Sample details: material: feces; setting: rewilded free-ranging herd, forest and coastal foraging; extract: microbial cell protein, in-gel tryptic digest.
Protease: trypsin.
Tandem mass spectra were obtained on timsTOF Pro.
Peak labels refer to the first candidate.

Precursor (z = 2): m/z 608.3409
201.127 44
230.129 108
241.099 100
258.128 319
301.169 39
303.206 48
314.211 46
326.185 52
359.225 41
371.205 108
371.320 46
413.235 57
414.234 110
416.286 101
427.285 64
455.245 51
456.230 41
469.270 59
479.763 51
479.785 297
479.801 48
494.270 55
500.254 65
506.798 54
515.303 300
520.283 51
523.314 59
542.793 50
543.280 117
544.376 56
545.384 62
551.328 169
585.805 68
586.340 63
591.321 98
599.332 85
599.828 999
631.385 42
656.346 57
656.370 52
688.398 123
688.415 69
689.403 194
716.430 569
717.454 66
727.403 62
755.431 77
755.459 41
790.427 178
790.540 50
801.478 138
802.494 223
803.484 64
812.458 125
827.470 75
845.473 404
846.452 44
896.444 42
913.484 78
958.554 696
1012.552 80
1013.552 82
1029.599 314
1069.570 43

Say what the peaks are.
{"230.129": "a2", "258.128": "b2", "303.206": "y3", "371.205": "b3", "414.234": "y8-H2O++", "416.286": "y4", "479.785": "y9++", "500.254": "b4", "515.303": "y10++", "544.376": "y5", "599.332": "parent-H2O++", "599.828": "parent-NH3++", "716.430": "y7", "827.470": "y8-H2O", "845.473": "y8", "896.444": "b8-NH3", "913.484": "b8", "958.554": "y9", "1012.552": "b9", "1013.552": "b9 isotope", "1029.599": "y10", "1069.570": "b10"}

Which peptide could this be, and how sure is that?
WALEGDKLVGK (99%)

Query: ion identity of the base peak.
At m/z 599.828: parent-NH3++, corresponding to the whole peptide after loss of ammonia.

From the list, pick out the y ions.
y3, y4, y5, y7, y8, y9 and y10.

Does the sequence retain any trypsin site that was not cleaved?
1: after K7.

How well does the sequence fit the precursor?
Expected m/z 608.3402; deviation +1.1 ppm.